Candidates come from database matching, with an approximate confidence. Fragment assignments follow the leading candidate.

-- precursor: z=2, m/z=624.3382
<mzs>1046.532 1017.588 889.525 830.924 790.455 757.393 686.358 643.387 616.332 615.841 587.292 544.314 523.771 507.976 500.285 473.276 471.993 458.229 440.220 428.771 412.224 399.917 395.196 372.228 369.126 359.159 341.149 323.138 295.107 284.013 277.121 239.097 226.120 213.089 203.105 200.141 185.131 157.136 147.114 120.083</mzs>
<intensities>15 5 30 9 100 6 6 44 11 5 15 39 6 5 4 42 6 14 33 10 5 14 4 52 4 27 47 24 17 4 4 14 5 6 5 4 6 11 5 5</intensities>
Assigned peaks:
y1 147.114
y3 372.228
y4 473.276
y5 544.314
y6 643.387
y7 790.455
y8 889.525
y9 1017.588
b3 359.159
b4 458.229
y9-H2O(2+) 500.285
b2-H2O 213.089
b3-H2O 341.149
b4-H2O 440.220
b5-H2O 587.292
b6-H2O 686.358
b7-H2O 757.393
a2 203.105
internal-PQ 226.120
immonium F 120.083
Leading candidate: ETQVFVATPQK
Chance of being right: 0.99
Mods: none
Chemical formula: C56H90N14O18
Theoretical neutral mass: 1246.6558 Da
Cleavages seen: 8 of 10
Protein match: Histidine--tRNA ligase, mitochondrial (HARS2, P49590)
Protein positions: 409-419
Observed mass: 1246.662 Da
Residues the ladder does not order: E1-T2, P9-Q10

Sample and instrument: Taxon: Homo sapiens. The experiment used HCD for fragmentation.